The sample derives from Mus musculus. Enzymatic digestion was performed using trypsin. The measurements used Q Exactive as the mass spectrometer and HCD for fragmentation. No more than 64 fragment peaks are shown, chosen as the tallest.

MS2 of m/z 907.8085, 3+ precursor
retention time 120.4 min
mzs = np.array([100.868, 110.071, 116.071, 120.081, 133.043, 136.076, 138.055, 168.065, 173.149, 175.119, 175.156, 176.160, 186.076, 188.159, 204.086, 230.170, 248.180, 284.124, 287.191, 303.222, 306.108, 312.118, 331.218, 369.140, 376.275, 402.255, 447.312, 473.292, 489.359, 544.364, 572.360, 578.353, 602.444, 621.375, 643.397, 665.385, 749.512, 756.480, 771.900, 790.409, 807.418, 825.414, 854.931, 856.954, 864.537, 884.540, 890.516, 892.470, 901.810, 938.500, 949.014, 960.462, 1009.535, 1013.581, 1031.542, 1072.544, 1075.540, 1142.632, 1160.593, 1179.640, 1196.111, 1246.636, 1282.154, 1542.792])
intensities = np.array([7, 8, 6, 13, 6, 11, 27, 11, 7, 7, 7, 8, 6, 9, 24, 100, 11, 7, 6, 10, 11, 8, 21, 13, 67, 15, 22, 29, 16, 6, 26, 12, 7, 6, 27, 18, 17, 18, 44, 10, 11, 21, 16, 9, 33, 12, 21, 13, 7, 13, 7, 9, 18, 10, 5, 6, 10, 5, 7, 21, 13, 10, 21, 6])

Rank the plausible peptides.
{"(tmt)-TAAVALQEEREDAVALC(cam)SMAK(tmt)": 0.90}

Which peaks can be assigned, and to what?
immonium C(cam) (133.043) | tag ion (230.170) | a1 (303.222) | b1 (331.218) | y1 (376.275) | b2 (402.255) | y2 (447.312) | b3 (473.292) | a4 (544.364) | b4 (572.360) | y3 (578.353) | b5 (643.397) | y4 (665.385) | b6 (756.480) | b12++ (771.900) | y12++ (790.409) | b13++ (807.418) | y5 (825.414) | y13++ (854.931) | b14++ (856.954) | b7 (884.540) | b15++ (892.470) | prec-H2O+++ (901.810) | y6 (938.500) | b16++ (949.014) | y7 (1009.535) | b8 (1013.581) | b18++ (1072.544) | y17++ (1075.540) | b9 (1142.632) | y19++ (1160.593) | y9 (1179.640) | y20++ (1196.111) | b12 (1542.792)

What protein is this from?
Isobutyryl-CoA dehydrogenase, mitochondrial (Acad8, Q9D7B6), residues 333 to 353.

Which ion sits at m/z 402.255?
The ion observed at m/z 402.255 is b2. It represents the first 2 residues (TA), charge 1+.

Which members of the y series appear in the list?
y1, y2, y3, y4, y5, y6, y7, y9, y12, y13, y17, y19 and y20.

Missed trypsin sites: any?
The count is 1, after R10.